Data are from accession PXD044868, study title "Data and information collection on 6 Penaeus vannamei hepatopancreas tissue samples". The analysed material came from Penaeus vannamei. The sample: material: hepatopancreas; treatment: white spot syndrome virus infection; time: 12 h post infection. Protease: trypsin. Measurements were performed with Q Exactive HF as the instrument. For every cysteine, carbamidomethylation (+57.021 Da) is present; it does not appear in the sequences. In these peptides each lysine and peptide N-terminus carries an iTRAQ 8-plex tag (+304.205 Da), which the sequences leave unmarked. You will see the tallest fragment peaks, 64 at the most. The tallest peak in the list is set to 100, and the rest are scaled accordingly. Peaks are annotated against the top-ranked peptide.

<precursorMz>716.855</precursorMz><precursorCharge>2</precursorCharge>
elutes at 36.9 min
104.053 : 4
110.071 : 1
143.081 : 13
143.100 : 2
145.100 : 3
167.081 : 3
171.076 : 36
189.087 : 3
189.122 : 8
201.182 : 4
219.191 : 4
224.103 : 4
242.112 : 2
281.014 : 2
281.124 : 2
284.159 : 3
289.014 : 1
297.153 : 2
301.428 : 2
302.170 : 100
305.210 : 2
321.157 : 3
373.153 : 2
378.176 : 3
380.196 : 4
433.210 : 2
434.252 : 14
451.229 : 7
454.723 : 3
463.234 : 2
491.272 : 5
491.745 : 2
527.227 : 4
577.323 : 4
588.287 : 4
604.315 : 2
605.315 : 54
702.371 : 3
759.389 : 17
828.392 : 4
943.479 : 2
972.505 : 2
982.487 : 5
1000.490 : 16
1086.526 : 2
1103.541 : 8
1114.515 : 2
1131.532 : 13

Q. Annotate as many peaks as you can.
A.
m/z 104.053: imm M
m/z 143.081: int. P[Oxidation]G-CO
m/z 171.076: int. P[Oxidation]G
m/z 189.122: y2
m/z 224.103: int. GPS-H2O
m/z 242.112: int. GPS
m/z 284.159: y3-H2O
m/z 302.170: y3
m/z 305.210: whole tag
m/z 373.153: int. PSGM
m/z 433.210: y4
m/z 434.252: b1
m/z 491.272: b2
m/z 527.227: int. PGPSGM
m/z 577.323: a3
m/z 588.287: b3-NH3
m/z 605.315: b3
m/z 702.371: b4
m/z 759.389: b5
m/z 828.392: y9
m/z 943.479: b7
m/z 972.505: a8
m/z 982.487: b8-H2O
m/z 1000.490: b8
m/z 1103.541: a9
m/z 1114.515: b9-NH3
m/z 1131.532: b9

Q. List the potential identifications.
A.
  EGNPGPSGMP[Oxidation]GL (99%)

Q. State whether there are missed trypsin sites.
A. No, none.

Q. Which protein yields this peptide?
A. Fibril-forming collagen alpha chain-like (C7M84_006818, A0A423TE44), residues 747 to 758 (shared; other genes: 1).

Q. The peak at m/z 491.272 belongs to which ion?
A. The ion at m/z 491.272 is b2, corresponding to the first 2 residues (EG), charge 1+.

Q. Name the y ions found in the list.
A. y2, y3, y4 and y9.